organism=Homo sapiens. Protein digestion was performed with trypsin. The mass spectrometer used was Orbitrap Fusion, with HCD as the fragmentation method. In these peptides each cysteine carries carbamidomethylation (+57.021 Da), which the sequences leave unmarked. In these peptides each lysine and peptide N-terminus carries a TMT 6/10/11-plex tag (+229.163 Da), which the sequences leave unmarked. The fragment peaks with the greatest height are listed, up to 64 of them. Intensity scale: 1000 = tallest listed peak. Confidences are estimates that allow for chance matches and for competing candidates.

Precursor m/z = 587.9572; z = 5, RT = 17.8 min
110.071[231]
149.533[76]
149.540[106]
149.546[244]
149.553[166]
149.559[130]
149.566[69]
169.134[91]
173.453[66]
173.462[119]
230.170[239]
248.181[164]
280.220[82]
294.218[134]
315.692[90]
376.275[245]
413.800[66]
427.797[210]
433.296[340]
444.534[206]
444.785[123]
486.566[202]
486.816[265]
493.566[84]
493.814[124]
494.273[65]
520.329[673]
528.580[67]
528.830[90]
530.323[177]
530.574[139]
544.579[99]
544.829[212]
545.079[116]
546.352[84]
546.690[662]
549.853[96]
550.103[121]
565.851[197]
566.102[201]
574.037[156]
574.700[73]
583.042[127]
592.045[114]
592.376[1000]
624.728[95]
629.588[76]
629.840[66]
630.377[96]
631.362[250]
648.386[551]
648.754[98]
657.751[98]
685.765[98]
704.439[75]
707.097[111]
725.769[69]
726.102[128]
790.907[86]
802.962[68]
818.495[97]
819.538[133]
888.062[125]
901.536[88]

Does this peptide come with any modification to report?
Yes. Reportable: oxidation on M13.

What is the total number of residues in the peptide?
Residues: 19.

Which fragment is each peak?
592.376 b_10 3+, 520.329 y_3, 546.690 b_9 3+, 648.386 y_4, 433.296 y_2, 631.362 y_4-NH3, 376.275 y_1, 230.170 cleaved tag, 110.071 immonium H, 427.797 b_4 2+, 294.218 b_1 2+, 819.538 b_9 2+, 726.102 b_14 3+ isotope, 888.062 b_10 2+, 657.751 b_12 3+, 818.495 y_6, 630.377 y_4-H2O, 624.728 b_11 3+, 315.692 y_4-H2O 2+, 901.536 y_7-CH4SO, 725.769 b_14 3+

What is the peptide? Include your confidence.
KPAVPLKTDHPVM[Oxidation]GIQSGK [99%]

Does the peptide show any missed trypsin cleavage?
1 left uncut: after K7.

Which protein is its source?
Enkurin (ENKUR, Q8TC29), residues 85 to 103.

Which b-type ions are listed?
b1, b4, b9, b10, b11, b12 and b14.

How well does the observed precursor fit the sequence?
Theoretical m/z = 587.9573, thus error = -0.1 ppm.